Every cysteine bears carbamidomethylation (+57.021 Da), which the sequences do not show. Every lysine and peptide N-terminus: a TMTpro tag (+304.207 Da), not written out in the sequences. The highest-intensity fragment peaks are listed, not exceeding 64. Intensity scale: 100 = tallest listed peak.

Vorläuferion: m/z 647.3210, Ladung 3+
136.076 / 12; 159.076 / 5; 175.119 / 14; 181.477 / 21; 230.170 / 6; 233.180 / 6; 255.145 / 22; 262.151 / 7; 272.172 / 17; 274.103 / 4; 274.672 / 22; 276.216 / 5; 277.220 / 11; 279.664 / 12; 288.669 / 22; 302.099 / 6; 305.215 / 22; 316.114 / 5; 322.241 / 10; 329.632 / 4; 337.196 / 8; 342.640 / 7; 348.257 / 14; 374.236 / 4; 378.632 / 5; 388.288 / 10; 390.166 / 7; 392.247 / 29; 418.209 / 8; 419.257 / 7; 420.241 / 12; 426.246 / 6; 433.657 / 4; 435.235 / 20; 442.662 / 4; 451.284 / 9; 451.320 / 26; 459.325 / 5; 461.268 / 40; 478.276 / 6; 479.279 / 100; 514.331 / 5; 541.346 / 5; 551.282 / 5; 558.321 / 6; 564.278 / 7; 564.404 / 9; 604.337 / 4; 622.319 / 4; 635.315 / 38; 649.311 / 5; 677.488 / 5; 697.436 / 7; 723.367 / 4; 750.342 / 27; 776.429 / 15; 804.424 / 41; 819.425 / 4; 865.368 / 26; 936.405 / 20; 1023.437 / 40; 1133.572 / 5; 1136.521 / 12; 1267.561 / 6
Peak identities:
y1 175.119
y2 272.172
y3 435.235
y4 564.278
y5 635.315
y6 750.342
y7 865.368
y8 936.405
y9 1023.437
y10 1136.521
y11 1267.561
b1 392.247
b2 479.279
b5 804.424
y2-NH3 255.145
y3-NH3 418.209
b2-H2O 461.268
b3-H2O 558.321
a2 451.284
a5 776.429
SA internal 159.076
SAD internal 274.103
ADD internal 302.099
DAE internal 316.114
EYP internal 390.166
Imm-Y 136.076
tag ion 305.215
Interpretation: SSPPMLSADDAEYPR - probable
Modified residues: only the fixed ones; Elemental formula: C77[13C]7H131N19[15N]2O29S; Cleavages seen: 13 of 14; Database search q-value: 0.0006; Neutral mass: 1938.941 Da; Stretches of unproven order: none

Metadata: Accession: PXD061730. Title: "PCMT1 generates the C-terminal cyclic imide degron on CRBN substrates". Species listed for the study: Homo sapiens and Mus musculus. Sample details: run type: fraction series; material: hippocampus; tmt channels: wild type and Crbn knockout mice (4 each); fraction: 14. Enzyme used for proteolysis: trypsin. Spectra were acquired by HCD fragmentation; the instrument was Orbitrap Eclipse.